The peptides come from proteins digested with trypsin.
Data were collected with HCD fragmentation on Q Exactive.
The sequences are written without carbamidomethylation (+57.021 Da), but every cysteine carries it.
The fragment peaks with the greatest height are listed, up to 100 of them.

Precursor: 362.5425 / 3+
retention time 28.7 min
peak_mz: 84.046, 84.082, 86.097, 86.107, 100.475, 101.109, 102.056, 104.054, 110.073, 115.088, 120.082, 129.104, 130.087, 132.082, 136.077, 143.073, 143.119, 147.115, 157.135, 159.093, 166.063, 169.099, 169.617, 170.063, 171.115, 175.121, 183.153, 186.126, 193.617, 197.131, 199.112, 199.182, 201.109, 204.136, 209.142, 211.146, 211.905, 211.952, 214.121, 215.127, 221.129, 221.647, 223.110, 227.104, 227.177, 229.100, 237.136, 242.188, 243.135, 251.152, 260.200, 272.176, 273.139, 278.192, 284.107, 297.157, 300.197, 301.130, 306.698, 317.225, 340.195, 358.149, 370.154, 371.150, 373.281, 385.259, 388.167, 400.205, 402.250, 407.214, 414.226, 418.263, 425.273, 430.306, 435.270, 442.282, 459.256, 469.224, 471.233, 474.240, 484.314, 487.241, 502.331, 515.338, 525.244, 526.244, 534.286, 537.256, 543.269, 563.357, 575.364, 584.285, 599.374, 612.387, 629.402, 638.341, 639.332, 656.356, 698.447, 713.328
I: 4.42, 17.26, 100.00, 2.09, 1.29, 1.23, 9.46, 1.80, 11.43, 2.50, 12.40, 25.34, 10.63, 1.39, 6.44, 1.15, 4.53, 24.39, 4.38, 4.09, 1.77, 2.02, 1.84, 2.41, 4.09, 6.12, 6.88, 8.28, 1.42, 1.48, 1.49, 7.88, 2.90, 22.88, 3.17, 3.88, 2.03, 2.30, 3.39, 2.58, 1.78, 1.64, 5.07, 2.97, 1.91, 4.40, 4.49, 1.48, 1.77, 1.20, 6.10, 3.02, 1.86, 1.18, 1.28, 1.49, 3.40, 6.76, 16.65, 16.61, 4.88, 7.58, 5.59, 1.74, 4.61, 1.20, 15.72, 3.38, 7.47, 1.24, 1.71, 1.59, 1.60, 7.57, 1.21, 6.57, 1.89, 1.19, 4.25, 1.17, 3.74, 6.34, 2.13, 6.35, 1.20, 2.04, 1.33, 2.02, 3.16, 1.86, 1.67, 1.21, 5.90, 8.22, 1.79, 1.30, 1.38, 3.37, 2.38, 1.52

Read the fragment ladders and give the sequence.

For precursor m/z 362.5425 and charge 3+: neutral mass 1084.606 Da.

With water plus a proton (19.018) as the starting point, the y ladder from the C-terminus reads:
y1 147.115: +128.097 = K
y2 260.200: +113.085 = L/I
y3 373.281: +113.081 = L/I
y4 502.331: +129.050 = E
y5 599.374: +97.043 = P
y6 698.447: +99.073 = V
Subtracting the last y ion from MH+: 387.17 = an unread stretch

From a start of one proton (1.007), the b ions read from the N-terminal end:
b? 388.167: +387.160 = an unread stretch
b? 487.241: +99.074 = V
b? 584.285: +97.044 = P
b? 713.328: +129.043 = E
From the last b ion to the whole peptide (MH+ - H2O): 354.27 = an unread stretch

What the steps support is [gap 387.160]VPELLK; they leave the rest open. Each L may be isoleucine.

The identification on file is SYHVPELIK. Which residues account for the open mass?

387.160: SYH, 387.154 by calculation
Peptide mass: 1084.592 Da (calculated).

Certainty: 0.99
What each peak is: [(84.046, "immonium E-H2O"), (84.082, "immonium K-NH3"), (86.097, "immonium L/I"), (101.109, "immonium K"), (102.056, "immonium E"), (110.073, "immonium H"), (129.104, "y1-H2O"), (130.087, "y1-NH3"), (136.077, "immonium Y"), (147.115, "y1"), (223.110, "a2"), (242.188, "y2-H2O"), (260.200, "y2"), (300.197, "y5^2"), (370.154, "b3-H2O"), (373.281, "y3"), (388.167, "b3"), (400.205, "internal YHV"), (418.263, "y7^2"), (469.224, "b4-H2O"), (484.314, "y4-H2O"), (487.241, "b4"), (502.331, "y4"), (584.285, "b5"), (599.374, "y5"), (698.447, "y6"), (713.328, "b6")]